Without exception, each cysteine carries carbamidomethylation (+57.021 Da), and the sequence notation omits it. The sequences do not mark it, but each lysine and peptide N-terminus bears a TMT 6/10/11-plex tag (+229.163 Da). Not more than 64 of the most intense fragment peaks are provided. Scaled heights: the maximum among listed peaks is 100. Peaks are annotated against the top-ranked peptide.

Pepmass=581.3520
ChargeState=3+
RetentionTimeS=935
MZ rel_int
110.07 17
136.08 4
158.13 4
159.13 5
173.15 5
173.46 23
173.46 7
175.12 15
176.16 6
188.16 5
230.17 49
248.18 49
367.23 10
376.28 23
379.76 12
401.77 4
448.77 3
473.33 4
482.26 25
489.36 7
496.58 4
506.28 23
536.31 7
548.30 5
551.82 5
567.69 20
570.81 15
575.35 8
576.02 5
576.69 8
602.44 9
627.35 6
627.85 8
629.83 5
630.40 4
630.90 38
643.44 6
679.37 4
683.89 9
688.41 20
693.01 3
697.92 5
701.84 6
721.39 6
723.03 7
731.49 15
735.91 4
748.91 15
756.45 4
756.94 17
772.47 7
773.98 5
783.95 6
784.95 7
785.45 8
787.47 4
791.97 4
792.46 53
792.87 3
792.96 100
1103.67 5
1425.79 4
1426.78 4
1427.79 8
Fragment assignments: 376.28 y1 +K | 489.36 y2 +I | 602.44 y3 +I | 731.49 y4 +E | 630.90 y7(2+) +GKD | 688.41 y8(2+) +D | 367.23 b1 +H | 482.26 b2 +D | 448.77 b4(2+) +GK | 506.28 b5(2+) +D | 570.81 b6(2+) +E | 627.35 b7(2+) +I | 683.89 b8(2+) +I | 575.35 precursor-H2O(3+) | 110.07 imm(H) | 230.17 cleaved tag | 627.85 b7(2+) iso1
First choice: HDGKDEIIK 99%
Mods: only the fixed ones | Formula: C69[13C]12H135N16[15N]3O22 | Calculated mass: 1741.0343 Da | Matched intensity: 36% | Cleavages seen: 7 of 8 | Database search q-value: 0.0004 | From protein: Cytoplasmic FMR1-interacting protein 1 (CYFIP1, Q7L576) | Protein positions: 1189-1197 | Protein's organism: Homo sapiens | Precursor neutral mass: 1741.034 Da | Stretches of unproven order: G3-K4

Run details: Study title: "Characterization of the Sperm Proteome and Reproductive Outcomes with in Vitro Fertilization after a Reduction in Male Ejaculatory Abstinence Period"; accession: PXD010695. Sample organism: Homo sapiens. The sample: material: sperm from semen; clinical group: normal. For digestion, trypsin was used. Mass spectrometer Orbitrap Fusion, fragmentation HCD.